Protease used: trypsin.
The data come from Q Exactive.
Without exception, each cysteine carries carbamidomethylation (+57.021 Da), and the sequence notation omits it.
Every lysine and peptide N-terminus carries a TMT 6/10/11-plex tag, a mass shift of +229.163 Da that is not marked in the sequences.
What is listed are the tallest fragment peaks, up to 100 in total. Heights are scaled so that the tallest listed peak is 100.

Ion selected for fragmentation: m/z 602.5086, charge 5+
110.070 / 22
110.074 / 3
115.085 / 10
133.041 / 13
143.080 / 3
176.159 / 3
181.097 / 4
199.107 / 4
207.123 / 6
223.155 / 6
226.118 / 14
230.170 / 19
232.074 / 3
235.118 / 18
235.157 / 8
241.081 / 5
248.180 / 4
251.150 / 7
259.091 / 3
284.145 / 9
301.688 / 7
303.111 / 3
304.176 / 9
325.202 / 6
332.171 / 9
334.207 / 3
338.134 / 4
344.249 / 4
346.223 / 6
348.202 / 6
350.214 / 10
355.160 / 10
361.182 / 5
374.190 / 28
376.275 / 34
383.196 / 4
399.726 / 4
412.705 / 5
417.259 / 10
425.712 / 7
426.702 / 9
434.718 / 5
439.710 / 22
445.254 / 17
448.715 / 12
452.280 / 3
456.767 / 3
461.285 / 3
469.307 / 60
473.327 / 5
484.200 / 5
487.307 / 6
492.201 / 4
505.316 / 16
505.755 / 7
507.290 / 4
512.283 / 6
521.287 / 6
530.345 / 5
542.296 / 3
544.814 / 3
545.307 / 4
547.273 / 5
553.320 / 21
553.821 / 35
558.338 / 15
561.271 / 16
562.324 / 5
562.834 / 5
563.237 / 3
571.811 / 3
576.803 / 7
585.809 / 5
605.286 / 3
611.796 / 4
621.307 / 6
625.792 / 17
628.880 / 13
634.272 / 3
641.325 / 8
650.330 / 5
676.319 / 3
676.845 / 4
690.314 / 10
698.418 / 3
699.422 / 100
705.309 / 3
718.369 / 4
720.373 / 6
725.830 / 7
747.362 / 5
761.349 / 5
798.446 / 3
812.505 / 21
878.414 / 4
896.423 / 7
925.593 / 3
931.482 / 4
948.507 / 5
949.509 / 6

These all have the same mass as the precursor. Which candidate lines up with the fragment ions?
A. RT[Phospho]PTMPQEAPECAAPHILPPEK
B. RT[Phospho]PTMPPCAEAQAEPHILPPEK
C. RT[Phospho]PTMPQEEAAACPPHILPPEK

C

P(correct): 99%
Ion assignments: imm(H) at 110.070, internal-AA-CO at 115.085, imm(C(cam)) at 133.041, internal-AA at 143.080, internal-PT-H2O at 181.097, internal-PT at 199.107, internal-PH-CO at 207.123, internal-HI-CO at 223.155, internal-PQ at 226.118, whole tag at 230.170, internal-AC at 232.074, internal-PH at 235.118, b2-H3PO4(2+) at 235.157, internal-EE-H2O at 241.081, internal-HI at 251.150, internal-EE at 259.091, b2(2+) at 284.145, y3(2+) at 301.688, internal-AAC at 303.111, internal-PPH at 332.171, b4-H3PO4(2+) at 334.207, internal-PHI at 348.202, y4(2+) at 350.214, internal-PQE at 355.160, b4-H2O(2+) at 374.190, y1 at 376.275, b4(2+) at 383.196, b5-H3PO4(2+) at 399.726, b5-H2O(2+) at 439.710, internal-PPHI at 445.254, b5(2+) at 448.715, internal-PHIL at 461.285, b2-H3PO4 at 469.307, internal-PQEE at 484.200, y2-H2O at 487.307, internal-CPPH at 492.201, y2 at 505.316, b7-H3PO4(2+) at 512.283, internal-PPHIL at 558.338, b7(2+) at 561.271, b8-H3PO4(2+) at 576.803, b8(2+) at 625.792, y9(2+) at 628.880, b9-H3PO4(2+) at 641.325, b10-H3PO4(2+) at 676.845, b9(2+) at 690.314, y4 at 699.422, b10(2+) at 725.830, b11(2+) at 761.349, b5-H3PO4 at 798.446, y5 at 812.505, b21(3+) at 878.414, b5 at 896.423, y6 at 925.593